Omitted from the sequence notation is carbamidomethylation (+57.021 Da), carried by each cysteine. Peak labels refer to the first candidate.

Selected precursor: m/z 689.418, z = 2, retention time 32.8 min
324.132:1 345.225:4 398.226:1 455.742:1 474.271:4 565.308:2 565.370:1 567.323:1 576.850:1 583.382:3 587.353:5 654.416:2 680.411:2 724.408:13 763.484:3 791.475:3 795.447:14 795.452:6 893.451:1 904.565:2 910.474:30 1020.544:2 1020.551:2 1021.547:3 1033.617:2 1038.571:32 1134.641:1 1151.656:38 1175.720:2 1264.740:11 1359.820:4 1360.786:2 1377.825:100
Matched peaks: 324.132: internal DAH, 345.225: y3, 398.226: y7^2+, 455.742: y8^2+, 474.271: y4, 565.370: b5-H2O, 567.323: y10-H2O^2+, 583.382: b5, 587.353: y5, 654.416: b6, 680.411: precursor-H2O^2+, 724.408: y6, 763.484: a7, 791.475: b7, 795.447: y7, 893.451: y8-NH3, 904.565: b8, 910.474: y8, 1020.551: y9-H2O, 1021.547: y9-NH3, 1038.571: y9, 1151.656: y10, 1264.740: y11, 1377.825: precursor
Plausible peptides:
  LLLKDAHIEGIR (firm, 99%)
Elemental formula: C62H108N18O17
Share of listed intensity explained: 92%
Backbone bonds with an ion: 9 of 11
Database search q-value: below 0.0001
Protein match: NADH-quinone oxidoreductase subunit F (nuoF, A0A3M7TES4)

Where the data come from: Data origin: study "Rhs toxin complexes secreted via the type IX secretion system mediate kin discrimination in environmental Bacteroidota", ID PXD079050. The specimen is from Chryseobacterium nematophagum. Experimental condition: material: culture supernatant (secreted proteins); time: overnight culture; extract: TCA precipitation. The peptides come from proteins digested with trypsin. Instrument | timsTOF HT.